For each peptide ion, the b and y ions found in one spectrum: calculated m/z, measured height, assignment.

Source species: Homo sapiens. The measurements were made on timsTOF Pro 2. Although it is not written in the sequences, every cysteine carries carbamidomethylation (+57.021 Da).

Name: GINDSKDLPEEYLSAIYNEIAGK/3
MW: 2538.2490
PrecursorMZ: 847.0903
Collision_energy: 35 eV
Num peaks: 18
589.824 70 y11(2+)
599.783 89 b11(2+)
631.341 50 y6
681.315 58 b12(2+)
737.857 68 b13(2+)
781.373 64 b14(2+)
794.404 100 y7
843.421 40 b8
873.433 69 b16(2+)
907.488 14 y8
978.525 15 y9
1011.986 100 b18(2+)
1027.028 7 y18(2+)
1065.557 34 y10
1069.516 72 b10
1178.642 38 y11
1197.079 56 b22(2+)
1361.622 35 b12

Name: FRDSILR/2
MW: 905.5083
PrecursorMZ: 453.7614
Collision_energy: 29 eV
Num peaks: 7
401.287 36 y3
419.204 18 b3
488.319 43 y4
506.236 36 b4
603.346 39 y5
619.320 99 b5
732.404 100 b6

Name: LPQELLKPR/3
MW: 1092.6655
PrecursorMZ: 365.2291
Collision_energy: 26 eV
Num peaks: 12
272.172 29 y2
339.203 25 b3
400.267 34 y3
442.272 34 y7(2+)
460.284 15 b8(2+)
468.245 44 b4
490.798 27 y8(2+)
513.351 81 y4
581.329 49 b5
626.435 63 y5
755.477 100 y6
883.536 47 y7

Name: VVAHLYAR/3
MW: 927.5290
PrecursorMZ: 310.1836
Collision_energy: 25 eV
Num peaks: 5
330.185 100 y5(2+)
409.219 17 y3
522.303 97 y4
659.362 66 y5
730.399 43 y6

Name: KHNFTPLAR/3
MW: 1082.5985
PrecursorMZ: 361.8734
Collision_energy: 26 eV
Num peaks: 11
246.156 15 y2
264.140 15 b4(2+)
266.161 17 b2
314.664 14 b5(2+)
359.240 32 y3
380.204 11 b3
456.293 100 y4
527.273 27 b4
557.341 7 y5
628.320 13 b5
818.452 9 y7

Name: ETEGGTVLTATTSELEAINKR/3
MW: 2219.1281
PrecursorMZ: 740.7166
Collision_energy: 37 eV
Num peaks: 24
417.257 18 y3
474.183 22 b5
530.341 26 y4
575.231 21 b6
601.378 26 y5
631.341 43 y11(2+)
666.859 25 y12(2+)
674.299 32 b7
717.383 68 y13(2+)
730.421 48 y6
773.925 100 y14(2+)
787.383 21 b8
823.460 36 y15(2+)
843.505 47 y7
873.983 76 y16(2+)
902.494 32 y17(2+)
931.005 54 y18(2+)
972.547 23 y8
995.526 44 y19(2+)
1059.579 15 y9
1160.627 22 y10
1261.675 7 y11
1332.712 24 y12
1433.759 18 y13

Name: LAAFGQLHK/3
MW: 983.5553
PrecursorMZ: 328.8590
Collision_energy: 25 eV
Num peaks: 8
284.172 27 y2
365.206 32 y6(2+)
397.256 38 y3
460.255 13 b5
525.314 5 y4
582.336 100 y5
729.404 46 y6
800.441 12 y7

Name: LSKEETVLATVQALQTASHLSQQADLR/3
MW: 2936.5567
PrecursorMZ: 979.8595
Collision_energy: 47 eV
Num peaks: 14
587.304 83 b5
602.326 71 y5
787.420 67 b7
900.504 47 b8
930.500 82 y8
971.541 27 b9
1019.537 82 y19(2+)
1061.081 61 b20(2+)
1076.079 58 y20(2+)
1154.591 45 y10
1176.138 100 y22(2+)
1305.180 83 y24(2+)
1326.676 41 y12
1412.744 60 y26(2+)

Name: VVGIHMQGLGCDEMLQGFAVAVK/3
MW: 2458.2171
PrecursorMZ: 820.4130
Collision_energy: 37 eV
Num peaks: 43
246.181 35 y2
317.218 28 y3
410.240 30 y8(2+)
416.287 60 y4
466.782 13 y9(2+)
487.324 22 y5
506.309 31 b5
532.302 30 y10(2+)
596.823 27 y11(2+)
634.300 33 b12(2+)
634.392 26 y6
637.349 26 b6
691.414 50 y7
698.821 100 b13(2+)
734.352 32 y13(2+)
762.863 29 y14(2+)
764.341 34 b14(2+)
765.408 15 b7
819.472 37 y8
820.883 33 b15(2+)
822.429 39 b8
884.913 33 b16(2+)
911.945 23 y17(2+)
913.423 18 b17(2+)
932.556 56 y9
935.513 21 b9
977.465 30 y18(2+)
986.958 14 b18(2+)
992.535 13 b10
1045.995 23 y19(2+)
1063.597 18 y10
1072.010 41 b20(2+)
1107.529 18 b21(2+)
1131.047 23 y21(2+)
1152.565 34 b11
1157.063 7 b22(2+)
1180.582 21 y22(2+)
1192.639 15 y11
1267.592 13 b12
1307.666 11 y12
1396.635 11 b13
1527.675 29 b14
1640.759 10 b15

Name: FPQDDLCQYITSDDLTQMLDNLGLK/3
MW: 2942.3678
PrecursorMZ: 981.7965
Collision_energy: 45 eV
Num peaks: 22
245.128 34 b2
317.218 31 y3
430.302 48 y4
488.214 34 b4
516.281 41 y9(2+)
544.345 18 y5
603.241 26 b5
659.372 48 y6
716.325 30 b6
772.456 65 y7
832.414 31 y15(2+)
876.356 23 b7
903.497 38 y8
1004.414 100 b8
1031.555 30 y9
1132.603 49 y10
1167.478 12 b9
1245.687 9 y11
1280.562 28 b10
1381.609 13 b11
1475.741 45 y13
1698.695 31 b14